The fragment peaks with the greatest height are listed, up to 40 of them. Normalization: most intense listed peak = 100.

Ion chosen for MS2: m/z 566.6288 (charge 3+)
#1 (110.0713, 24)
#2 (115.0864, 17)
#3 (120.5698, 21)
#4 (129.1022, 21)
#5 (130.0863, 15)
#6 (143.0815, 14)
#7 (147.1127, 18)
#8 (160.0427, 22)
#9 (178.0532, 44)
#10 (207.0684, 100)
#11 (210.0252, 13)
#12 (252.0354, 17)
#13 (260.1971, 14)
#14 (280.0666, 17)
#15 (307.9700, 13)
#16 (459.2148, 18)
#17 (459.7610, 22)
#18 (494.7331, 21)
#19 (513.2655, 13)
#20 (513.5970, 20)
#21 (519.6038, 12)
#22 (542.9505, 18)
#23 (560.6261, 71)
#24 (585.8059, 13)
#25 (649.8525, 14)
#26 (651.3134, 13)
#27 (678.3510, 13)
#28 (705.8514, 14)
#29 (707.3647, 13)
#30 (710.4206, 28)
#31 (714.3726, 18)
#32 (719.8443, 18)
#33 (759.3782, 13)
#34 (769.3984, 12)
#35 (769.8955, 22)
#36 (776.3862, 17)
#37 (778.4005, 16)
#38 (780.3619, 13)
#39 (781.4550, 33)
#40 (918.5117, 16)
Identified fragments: y1 = 147.1127, y2 = 260.1971, y6 = 710.4206, y7 = 781.4550, y8 = 918.5117, y8 2+ = 459.7610, y10 2+ = 585.8059, y11 2+ = 649.8525, y12 2+ = 714.3726, y13 2+ = 778.4005, y14 3+ = 542.9505, b2 = 143.0815, b7 = 780.3619, b8 2+ = 459.2148, b9 2+ = 494.7331, b12 2+ = 651.3134, b13 2+ = 719.8443, b14 2+ = 776.3862, y1-H2O = 129.1022, y1-NH3 = 130.0863, y13-H2O 2+ = 769.3984, y13-NH3 2+ = 769.8955, a2 = 115.0864, parent-H2O 3+ = 560.6261, imm. H = 110.0713
Assignment: AAQEKHN(+0.98)HALEAHLK
Confidence: 95%
Calculated monoisotopic mass: 1696.8645 Da
Precursor mass error: +0.0 ppm
Share of listed intensity explained: 59%
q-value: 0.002
Protein: Chromosome condensation protein dpy-27 (dpy-27, P48996)
Position in protein: 792-806
Protein's organism: Caenorhabditis elegans
Measured neutral mass: 1696.865 Da
Residues the ladder does not order: H6-N7, L10-A12

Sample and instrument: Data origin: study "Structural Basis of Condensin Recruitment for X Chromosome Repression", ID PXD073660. Source species: Caenorhabditis elegans. Sample details: treatment: BS3 cross-linking; dose: 0.5 mM BS3; extract: in-gel trypsin digest of cross-linked bands. Enzymatic digestion was performed using trypsin. Instrument: Orbitrap Ascend.